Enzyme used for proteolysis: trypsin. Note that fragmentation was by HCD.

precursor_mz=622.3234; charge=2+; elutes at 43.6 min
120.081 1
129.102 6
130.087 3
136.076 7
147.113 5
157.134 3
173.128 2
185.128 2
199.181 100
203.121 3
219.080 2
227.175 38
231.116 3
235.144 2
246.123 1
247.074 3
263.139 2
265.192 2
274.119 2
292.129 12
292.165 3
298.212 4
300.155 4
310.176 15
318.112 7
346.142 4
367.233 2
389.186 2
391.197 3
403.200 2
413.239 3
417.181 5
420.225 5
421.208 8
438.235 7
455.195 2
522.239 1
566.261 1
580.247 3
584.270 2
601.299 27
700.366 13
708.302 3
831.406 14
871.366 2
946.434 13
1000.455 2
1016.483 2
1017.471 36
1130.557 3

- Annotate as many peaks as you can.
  {"y(1)": 147.113, "y(2)": 310.176, "y(3)": 438.235, "y(4)": 601.299, "y(5)": 700.366, "y(6)": 831.406, "y(7)": 946.434, "y(8)": 1017.471, "y(9)": 1130.557, "b(2)": 227.175, "b(3)": 298.212, "b(4)": 413.239, "y(1)-H2O": 129.102, "y(1)-NH3": 130.087, "y(2)-H2O": 292.165, "y(3)-H2O": 420.225, "y(3)-NH3": 421.208, "y(4)-NH3": 584.270, "a(2)": 199.181, "internal LA-CO": 157.134, "internal LA": 185.128, "internal MV-CO": 203.121, "internal N[Deamidated]M-CO": 219.080, "internal MV": 231.116, "internal VY-CO": 235.144, "internal N[Deamidated]M": 247.074, "internal VY": 263.139, "internal YQ": 292.129, "internal LAN[Deamidated]": 300.155, "internal AN[Deamidated]M": 318.112, "internal N[Deamidated]MV": 346.142, "internal VYQ": 391.197, "internal AN[Deamidated]MV": 417.181, "internal YQY": 455.195, "internal MVYQ": 522.239, "imm(Y)": 136.076}

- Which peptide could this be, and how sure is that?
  {"LLAN[Deamidated]MVYQYK": "near certain, 99%"}

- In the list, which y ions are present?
  y1, y2, y3, y4, y5, y6, y7, y8 and y9.

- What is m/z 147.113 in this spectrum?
  What appears at m/z 147.113 is y(1), namely the last residue (K), charge 1+.